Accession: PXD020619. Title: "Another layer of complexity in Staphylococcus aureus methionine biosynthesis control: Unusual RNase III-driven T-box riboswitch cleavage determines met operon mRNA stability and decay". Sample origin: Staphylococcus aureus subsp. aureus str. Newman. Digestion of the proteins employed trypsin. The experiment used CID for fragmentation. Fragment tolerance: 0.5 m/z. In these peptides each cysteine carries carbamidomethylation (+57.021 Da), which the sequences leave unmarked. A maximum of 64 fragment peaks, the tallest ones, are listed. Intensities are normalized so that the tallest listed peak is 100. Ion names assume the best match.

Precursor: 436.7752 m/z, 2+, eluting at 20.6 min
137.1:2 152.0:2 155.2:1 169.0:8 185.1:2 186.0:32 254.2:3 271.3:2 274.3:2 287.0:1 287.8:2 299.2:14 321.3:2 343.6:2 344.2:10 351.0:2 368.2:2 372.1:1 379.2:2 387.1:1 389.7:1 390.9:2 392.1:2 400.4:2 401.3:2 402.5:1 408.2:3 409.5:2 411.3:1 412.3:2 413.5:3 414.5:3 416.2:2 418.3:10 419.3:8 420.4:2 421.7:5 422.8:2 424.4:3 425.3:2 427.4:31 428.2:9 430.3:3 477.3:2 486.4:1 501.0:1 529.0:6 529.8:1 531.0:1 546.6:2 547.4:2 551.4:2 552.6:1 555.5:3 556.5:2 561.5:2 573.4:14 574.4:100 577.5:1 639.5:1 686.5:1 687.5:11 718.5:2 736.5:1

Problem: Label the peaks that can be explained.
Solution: y4 (477.3); y5 (574.4); y5++ (287.8); y6 (687.5); y6++ (344.2); y7++ (408.2); b2 (186.0); b3 (299.2); b2-NH3 (169.0); a4 (368.2); precursor-H2O++ (427.4)

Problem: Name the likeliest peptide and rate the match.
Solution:
1. GQIPGVR(+10)K(+8) (0.99)